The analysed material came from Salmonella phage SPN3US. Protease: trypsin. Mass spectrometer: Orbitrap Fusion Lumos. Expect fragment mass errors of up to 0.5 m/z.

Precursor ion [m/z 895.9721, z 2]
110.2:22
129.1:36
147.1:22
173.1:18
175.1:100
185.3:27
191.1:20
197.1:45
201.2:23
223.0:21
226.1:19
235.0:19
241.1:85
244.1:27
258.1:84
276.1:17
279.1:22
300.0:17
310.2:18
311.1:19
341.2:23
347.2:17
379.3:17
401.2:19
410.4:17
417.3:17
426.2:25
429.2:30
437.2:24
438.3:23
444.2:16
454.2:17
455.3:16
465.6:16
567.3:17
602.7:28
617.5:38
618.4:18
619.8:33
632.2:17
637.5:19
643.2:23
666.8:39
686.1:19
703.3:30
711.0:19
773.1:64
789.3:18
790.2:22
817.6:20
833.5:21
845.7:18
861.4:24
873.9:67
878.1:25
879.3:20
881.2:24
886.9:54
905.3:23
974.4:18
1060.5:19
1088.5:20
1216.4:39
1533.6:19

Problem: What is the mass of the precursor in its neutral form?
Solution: 1789.930 Da, where the mass equals 2 times (m/z − 1.00728).

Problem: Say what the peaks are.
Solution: y1 = 175.1 | y7 = 703.3 | y8 = 790.2 | y9 = 861.4 | y10 = 974.4 | y15 = 1533.6 | y16++ = 845.7 | b2 = 258.1 | b4 = 454.2 | b5 = 567.3 | b7 = 817.6 | b10 = 1088.5 | b2-NH3 = 241.1 | b4-NH3 = 437.2 | b6-NH3 = 637.5 | a4 = 426.2 | a7 = 789.3 | precursor-H2O++ = 886.9

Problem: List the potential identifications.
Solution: TRPVISYLASPGGTSER
Confidence: 99%
Other possibilities: none

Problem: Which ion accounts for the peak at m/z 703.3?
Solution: m/z 703.3 is assigned as y7, that is, the last 7 residues (PGGTSER), charge 1+.

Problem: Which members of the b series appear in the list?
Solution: b2, b4, b5, b7 and b10.